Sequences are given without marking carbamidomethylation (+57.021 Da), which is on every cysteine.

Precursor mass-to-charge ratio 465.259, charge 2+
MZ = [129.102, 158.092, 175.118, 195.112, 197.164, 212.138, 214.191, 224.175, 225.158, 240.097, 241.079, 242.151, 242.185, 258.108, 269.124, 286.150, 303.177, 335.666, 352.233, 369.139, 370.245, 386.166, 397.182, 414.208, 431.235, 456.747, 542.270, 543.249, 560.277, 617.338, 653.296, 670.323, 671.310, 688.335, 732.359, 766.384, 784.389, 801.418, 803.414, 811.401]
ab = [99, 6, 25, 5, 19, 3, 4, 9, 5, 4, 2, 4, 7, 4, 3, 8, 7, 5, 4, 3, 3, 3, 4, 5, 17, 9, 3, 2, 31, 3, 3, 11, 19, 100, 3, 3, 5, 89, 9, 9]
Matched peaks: [(158.092, "y1-NH3"), (175.118, "y1"), (214.191, "a2"), (224.175, "b2-H2O"), (225.158, "b2-NH3"), (240.097, "int QE-H2O"), (242.151, "int LQ"), (242.185, "b2"), (258.108, "int QE"), (286.150, "y2-NH3"), (303.177, "y2"), (335.666, "y5-H2O^2+"), (352.233, "b3-H2O"), (370.245, "b3"), (386.166, "int QEQ"), (414.208, "y3-NH3"), (431.235, "y3"), (456.747, "prec-NH3^2+"), (542.270, "y4-H2O"), (543.249, "y4-NH3"), (560.277, "y4"), (670.323, "y5-H2O"), (671.310, "y5-NH3"), (688.335, "y5"), (784.389, "y6-NH3"), (801.418, "y6")]
Shortlist:
#1 KLQEQQR (99%)
Modifications: none
Theoretical neutral mass: 928.5090 Da
Cleavages seen: 6 of 6
Protein: Nucleobindin-1 (Nucb1, Q02819)
Residues: 204-210
Species: Mus musculus
Observed mass: 928.503 Da

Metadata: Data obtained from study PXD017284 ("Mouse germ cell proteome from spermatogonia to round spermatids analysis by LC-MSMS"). The sample analysed here came from Mus musculus. The sample: material: male germ cells; fraction: fraction 1. Protease for the digest: trypsin. Mass spectrometer: Q Exactive HF. Fragmentation method: HCD.